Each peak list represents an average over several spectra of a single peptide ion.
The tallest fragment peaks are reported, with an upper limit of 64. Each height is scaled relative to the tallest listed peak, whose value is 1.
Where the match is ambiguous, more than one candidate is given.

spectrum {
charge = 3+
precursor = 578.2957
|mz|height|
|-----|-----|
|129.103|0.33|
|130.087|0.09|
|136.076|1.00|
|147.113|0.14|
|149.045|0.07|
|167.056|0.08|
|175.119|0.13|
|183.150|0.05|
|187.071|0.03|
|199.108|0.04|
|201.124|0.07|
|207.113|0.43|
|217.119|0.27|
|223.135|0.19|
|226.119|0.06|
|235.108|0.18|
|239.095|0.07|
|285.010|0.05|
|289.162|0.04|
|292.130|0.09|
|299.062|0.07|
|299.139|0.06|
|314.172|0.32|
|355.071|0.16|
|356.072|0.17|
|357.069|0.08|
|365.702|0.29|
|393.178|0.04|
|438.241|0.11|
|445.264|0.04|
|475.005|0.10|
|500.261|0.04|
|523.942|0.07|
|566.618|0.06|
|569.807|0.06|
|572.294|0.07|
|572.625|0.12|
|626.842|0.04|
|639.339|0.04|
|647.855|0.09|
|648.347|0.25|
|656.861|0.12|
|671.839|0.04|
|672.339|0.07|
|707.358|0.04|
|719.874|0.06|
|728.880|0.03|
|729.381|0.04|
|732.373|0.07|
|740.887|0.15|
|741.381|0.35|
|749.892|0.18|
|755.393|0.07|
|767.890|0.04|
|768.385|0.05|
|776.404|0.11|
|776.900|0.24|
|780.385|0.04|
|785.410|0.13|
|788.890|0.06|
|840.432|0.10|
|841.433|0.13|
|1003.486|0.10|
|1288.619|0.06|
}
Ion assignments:
- 175.12: y1+ +R
- 289.16: y2+ +N
- 445.26: y3+ +R
- 223.14: y3++
- 365.70: y6++ +IGD
- 656.86: y11++
- 749.89: y13++ +GE
- 500.26: y13+++
- 785.41: y14++ +A
- 523.94: y14+++
- 235.11: b2+ +YA
- 292.13: b3+ +G
- 1003.49: b9+
- 1288.62: b12+ +IGD
- 841.43: y7-H2O+
- 647.86: y11-H2O++
- 648.35: y11-NH3++
- 740.89: y13-H2O++
- 741.38: y13-NH3++
- 776.40: y14-H2O++
- 776.90: y14-NH3++
- 207.11: a2+
- 572.29: precursor-H2O+++
- 572.63: precursor-NH3+++
- 187.07: int. GE
- 199.11: int. PT
- 136.08: Imm-Y
Proposed sequence: YAGEPTRVEIGDRNR [99%]
Calculated monoisotopic mass: 1731.8652 Da
Bonds covered: 8 of 14
Protein match: Acyl-[acyl-carrier-protein]--UDP-N-acetylglucosamine O-acyltransferase (lpxA, P0A722)
Location: 77-91
Protein's organism: Escherichia coli
Order not fixed by the main ion series: P5-E9, I10-D12

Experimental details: The sample under study is from Escherichia coli. MS2 fragmentation method: HCD.